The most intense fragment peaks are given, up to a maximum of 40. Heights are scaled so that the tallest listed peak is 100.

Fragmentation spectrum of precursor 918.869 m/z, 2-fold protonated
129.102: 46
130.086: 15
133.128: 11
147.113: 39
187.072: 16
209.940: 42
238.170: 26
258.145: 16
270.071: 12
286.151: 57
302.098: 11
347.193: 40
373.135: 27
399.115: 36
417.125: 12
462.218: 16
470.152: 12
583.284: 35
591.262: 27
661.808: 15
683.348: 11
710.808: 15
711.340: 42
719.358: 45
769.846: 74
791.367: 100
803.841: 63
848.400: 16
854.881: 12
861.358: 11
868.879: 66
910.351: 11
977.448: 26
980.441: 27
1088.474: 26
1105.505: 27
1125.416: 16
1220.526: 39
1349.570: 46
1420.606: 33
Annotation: 147.113 y1 | 347.193 y3 | 462.218 y4 | 591.262 y5 | 719.358 y6 | 848.400 y7 | 977.448 y8 | 1105.505 y9 | 1220.526 y10 | 1349.570 y11 | 1420.606 y12 | 710.808 y12²⁺ | 803.841 y14²⁺ | 861.358 y15²⁺ | 417.125 b4 | 129.102 y1-H2O | 130.086 y1-NH3 | 258.145 y2-H2O | 1088.474 y9-NH3 | 270.071 b3-H2O | 399.115 b4-H2O | 470.152 b5-H2O | 910.351 precursor-NH3²⁺ | 187.072 int(GE) | 302.098 int(N(deam)GE) | 373.135 int(EDQ)
Suggested sequence: DN(deam)GEAEDQEEKEDAEK (99%)
Formula: C71H109N19O38
Explained intensity: 56%
Protein's organism: Homo sapiens
Stretches of unproven order: G3-E4, A14-E15

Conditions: The sample was taken from Homo sapiens. Sample conditions: material: T lymphocyte nuclei; extract: TiO2 phosphopeptide enrichment; silac mix: resting vs IL-2 stimulated 5 min. enzyme=trypsin. The technique used to fragment the peptides was HCD.